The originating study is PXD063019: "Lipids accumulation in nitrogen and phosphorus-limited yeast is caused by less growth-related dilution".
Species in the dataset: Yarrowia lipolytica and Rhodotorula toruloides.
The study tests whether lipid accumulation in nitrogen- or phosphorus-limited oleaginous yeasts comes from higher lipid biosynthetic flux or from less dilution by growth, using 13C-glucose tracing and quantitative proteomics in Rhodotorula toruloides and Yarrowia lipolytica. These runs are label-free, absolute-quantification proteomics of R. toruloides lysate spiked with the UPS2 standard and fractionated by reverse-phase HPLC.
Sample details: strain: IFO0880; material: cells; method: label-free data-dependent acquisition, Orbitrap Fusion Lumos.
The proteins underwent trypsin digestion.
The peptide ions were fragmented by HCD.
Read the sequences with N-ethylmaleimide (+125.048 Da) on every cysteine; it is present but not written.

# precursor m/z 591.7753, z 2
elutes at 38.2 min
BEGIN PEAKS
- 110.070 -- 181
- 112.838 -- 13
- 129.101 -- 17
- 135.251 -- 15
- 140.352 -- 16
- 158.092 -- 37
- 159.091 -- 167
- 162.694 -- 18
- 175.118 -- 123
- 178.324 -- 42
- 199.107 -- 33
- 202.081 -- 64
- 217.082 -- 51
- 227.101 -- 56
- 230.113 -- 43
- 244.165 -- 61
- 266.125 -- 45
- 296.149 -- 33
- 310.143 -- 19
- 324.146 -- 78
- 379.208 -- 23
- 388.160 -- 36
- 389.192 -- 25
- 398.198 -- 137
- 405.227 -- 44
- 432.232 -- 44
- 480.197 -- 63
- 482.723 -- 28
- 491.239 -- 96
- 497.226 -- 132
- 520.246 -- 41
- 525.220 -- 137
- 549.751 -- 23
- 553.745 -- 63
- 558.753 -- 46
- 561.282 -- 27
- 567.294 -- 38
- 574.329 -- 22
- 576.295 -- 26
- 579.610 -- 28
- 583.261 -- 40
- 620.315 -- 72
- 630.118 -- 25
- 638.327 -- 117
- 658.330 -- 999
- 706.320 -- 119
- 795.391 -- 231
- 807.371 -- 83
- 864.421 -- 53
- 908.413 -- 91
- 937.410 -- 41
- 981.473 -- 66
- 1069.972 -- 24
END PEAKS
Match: SNWHPEWAR
P(correct): 0.99
PTMs: none
Chemical formula: C54H71N17O14
Calculated mass: 1181.5366 Da
Cleavages seen: 7 of 8
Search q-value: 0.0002
Fragment assignments: y1 (175.118), y3 (432.232), y4 (561.282), y5 (658.330), y6 (795.391), y6^2+ (398.198), y7 (981.473), y7^2+ (491.239), b2 (202.081), b3 (388.160), b4 (525.220), b7 (937.410), y1-NH3 (158.092), y6-H2O^2+ (389.192), y7-NH3^2+ (482.723), a4 (497.226), prec-NH3^2+ (583.261), int PE-CO (199.107), int PE (227.101), int WH-CO (296.149), int WH (324.146), immonium H (110.070), immonium W (159.091)
Further peaks fit a co-eluting peptide: GAHLTSAPETTDADVMR, 3+, precursor 591.28. Ions: b3 (266.125), b4 (379.208), y3 (405.227), b7 (638.327), y6 (706.320), y7 (807.371), b9 (864.421), y8 (908.413)